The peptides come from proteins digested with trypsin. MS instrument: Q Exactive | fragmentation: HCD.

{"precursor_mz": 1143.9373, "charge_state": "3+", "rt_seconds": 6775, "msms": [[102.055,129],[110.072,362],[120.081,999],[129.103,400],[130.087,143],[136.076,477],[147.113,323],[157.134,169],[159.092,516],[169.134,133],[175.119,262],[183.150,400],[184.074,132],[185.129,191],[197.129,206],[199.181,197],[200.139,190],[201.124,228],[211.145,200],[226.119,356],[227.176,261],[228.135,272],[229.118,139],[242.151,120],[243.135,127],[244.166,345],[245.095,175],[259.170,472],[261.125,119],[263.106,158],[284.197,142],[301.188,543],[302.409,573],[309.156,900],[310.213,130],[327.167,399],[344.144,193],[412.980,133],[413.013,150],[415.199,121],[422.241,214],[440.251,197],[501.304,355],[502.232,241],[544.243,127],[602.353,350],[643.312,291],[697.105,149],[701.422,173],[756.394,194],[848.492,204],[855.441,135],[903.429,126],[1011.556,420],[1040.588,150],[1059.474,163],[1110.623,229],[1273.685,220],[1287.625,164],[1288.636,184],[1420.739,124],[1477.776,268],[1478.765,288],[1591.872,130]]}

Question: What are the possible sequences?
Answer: VEDWLLM[+15.9949]SSPLPQTILLGFYVYFVTSLGPK
ID confidence: 99%
Could also be: n/a

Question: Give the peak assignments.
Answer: 120.081 (immonium F) | 309.156 (int(PQT-H2O)) | 301.188 (y3) | 159.092 (immonium W) | 136.076 (immonium Y) | 1011.556 (y9) | 183.150 (int(PL-CO)) | 129.103 (y1-H2O) | 327.167 (int(PQT)) | 226.119 (int(PQ)) | 501.304 (y5) | 602.353 (y6) | 244.166 (y2) | 147.113 (y1) | 643.312 (b5) | 1477.776 (y13) | 227.176 (int(LL)) | 1110.623 (y10) | 201.124 (a2) | 1273.685 (y11) | 848.492 (y8) | 211.145 (int(PL)) | 199.181 (int(LL-CO)) | 440.251 (int(LPQT)) | 756.394 (b6) | 344.144 (b3) | 1288.636 (b11 isotope) | 701.422 (y7) | 1287.625 (b11) | 1059.474 (b9-H2O) | 130.087 (y1-NH3) | 284.197 (int(LLG)) | 229.118 (b2) | 102.055 (immonium E) | 544.243 (int(EDWL)) | 903.429 (b7) | 415.199 (int(DWL)) | 242.151 (y5-H2O^2)

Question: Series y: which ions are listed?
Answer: y1, y2, y3, y5, y6, y7, y8, y9, y10, y11 and y13.

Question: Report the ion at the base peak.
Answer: At m/z 120.081 the ion is immonium F, which denotes the immonium ion of phenylalanine.

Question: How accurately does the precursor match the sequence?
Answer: The calculated m/z is 1143.9400, so the error is -2.4 ppm.